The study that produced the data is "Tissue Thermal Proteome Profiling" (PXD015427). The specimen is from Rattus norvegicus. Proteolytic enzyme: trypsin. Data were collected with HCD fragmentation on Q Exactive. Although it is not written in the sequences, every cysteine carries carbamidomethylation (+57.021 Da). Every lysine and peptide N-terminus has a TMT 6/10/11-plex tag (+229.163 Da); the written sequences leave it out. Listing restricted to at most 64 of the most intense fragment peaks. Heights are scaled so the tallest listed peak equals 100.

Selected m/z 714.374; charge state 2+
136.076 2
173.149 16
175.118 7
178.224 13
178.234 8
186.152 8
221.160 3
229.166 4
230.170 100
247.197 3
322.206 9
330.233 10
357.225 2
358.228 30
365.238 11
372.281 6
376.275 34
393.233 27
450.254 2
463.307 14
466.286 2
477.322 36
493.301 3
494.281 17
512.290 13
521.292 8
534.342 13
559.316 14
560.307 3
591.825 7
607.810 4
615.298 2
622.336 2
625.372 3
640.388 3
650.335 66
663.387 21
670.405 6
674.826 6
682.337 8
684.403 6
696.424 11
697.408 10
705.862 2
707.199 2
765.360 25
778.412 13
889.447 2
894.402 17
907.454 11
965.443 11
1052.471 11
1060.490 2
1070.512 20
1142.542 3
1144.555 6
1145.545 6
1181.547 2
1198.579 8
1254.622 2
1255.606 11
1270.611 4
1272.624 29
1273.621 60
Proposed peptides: {"QYEDEASK": "99%"}
Chemical formula: C56[13C]8H100N12[15N]2O22
Theoretical neutral mass: 1426.7346 Da
Explained intensity: 51%
Cleavages seen: 7 of 7
Species: Rattus norvegicus
Order not shown by the fragments: none
What each peak is: 230.170: intact tag | 650.335: b3 | 376.275: y1 | 358.228: b1 | 765.360: b4 | 663.387: y4 | 1070.512: y7 | 894.402: b5 | 463.307: y2 | 534.342: y3 | 778.412: y5 | 907.454: y6 | 965.443: b6 | 1052.471: b7 | 330.233: a1 | 521.292: b2 | 493.301: a2 | 705.862: prec-NH3^2 | 889.447: y6-H2O | 622.336: a3 | 136.076: imm(Y)